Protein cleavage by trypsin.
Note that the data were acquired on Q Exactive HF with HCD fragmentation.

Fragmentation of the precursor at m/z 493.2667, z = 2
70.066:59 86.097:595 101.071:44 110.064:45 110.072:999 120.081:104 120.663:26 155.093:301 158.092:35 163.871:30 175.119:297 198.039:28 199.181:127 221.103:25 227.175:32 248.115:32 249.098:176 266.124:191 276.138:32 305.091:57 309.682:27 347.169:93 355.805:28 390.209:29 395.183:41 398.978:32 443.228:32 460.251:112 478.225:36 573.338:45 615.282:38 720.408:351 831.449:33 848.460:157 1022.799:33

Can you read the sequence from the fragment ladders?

Precursor neutral mass is 984.519 Da (m/z 493.2667, charge state 2+).

y ladder, starting at 19.018 for water plus a proton, read from the C-terminus:
y1 175.119: +156.101 = R
y3 347.169: +172.050 = a gap consistent with D + G
y4 460.251: +113.082 = L/I
y5 573.338: +113.087 = L/I
y6 720.408: +147.070 = F
y7 848.460: +128.052 = Q
MH+ exceeds the last y ion by 137.07, corresponding to H

The steps fix HQFLL<172.050>R, where a mass stands for residues that they leave open. Leu and Ile weigh the same, so both are written L.

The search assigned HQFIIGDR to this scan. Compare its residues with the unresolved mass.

GD weighs 172.048, for the gap of 172.050.
Total: 984.514 Da calculated, 984.519 Da from the precursor.

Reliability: confident, 99%
Fragment ions: immonium L/I at 86.097 | immonium Q at 101.071 | immonium H at 110.072 | immonium F at 120.081 | y1-17 at 158.092 | y1 at 175.119 | int. II-28 at 199.181 | int. II at 227.175 | b2-18 at 248.115 | b2-17 at 249.098 | b2 at 266.124 | y3 at 347.169 | b3-18 at 395.183 | y4-17 at 443.228 | y4 at 460.251 | y5 at 573.338 | y6 at 720.408 | y7-17 at 831.449 | y7 at 848.460